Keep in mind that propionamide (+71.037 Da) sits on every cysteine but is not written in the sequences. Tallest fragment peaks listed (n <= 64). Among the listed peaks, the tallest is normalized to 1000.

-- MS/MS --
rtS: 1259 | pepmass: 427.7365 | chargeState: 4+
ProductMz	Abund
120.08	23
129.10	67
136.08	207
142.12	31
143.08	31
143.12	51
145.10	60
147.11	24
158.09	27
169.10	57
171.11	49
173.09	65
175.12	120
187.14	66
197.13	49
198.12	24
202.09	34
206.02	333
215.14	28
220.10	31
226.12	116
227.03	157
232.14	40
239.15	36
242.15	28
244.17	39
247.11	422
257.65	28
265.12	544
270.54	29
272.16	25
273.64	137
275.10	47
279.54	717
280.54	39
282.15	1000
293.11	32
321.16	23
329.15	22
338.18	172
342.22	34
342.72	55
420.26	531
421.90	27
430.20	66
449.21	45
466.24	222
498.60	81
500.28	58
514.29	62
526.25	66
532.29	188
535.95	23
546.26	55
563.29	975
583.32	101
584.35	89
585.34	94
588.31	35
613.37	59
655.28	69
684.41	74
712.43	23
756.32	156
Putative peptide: LTGRDPNDVRPIQAR
Reliability: 99%
Modified residues: none
Molecular formula: C71H122N26O23
Calculated monoisotopic mass: 1706.9176 Da
Error: -0.4 ppm
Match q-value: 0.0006
From protein: Pinin (Pnn, O35691)
Protein positions: 29-43
Observed mass: 1706.917 Da
Order taken from the database: R4-D5, P6-D8, V9-R10, P11-A14
Labelled peaks:
| m/z | ion |
|---|---|
| 158.09 | y1-NH3 |
| 175.12 | y1 |
| 187.14 | a2 |
| 197.13 | b2-H2O |
| 215.14 | b2 |
| 244.17 | a3 |
| 272.16 | b3 |
| 420.26 | y7++ |
| 498.60 | y13+++ |
| 532.29 | y14+++ |
| 583.32 | y10++ |
| 584.35 | y5 |

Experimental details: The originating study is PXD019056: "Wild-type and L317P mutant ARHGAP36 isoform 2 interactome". The sample was sourced from Mus musculus. Sample details: strain: NIH-3T3; material: fibroblast cells; treatment: retroviral transduction of ARHGAP36-LAP; time: 24 hours after transduction; medium: DMEM with 10% calf serum; extract: LAP tandem affinity purification (anti-GFP and S-protein beads), on-bead digest. The digesting enzyme was trypsin.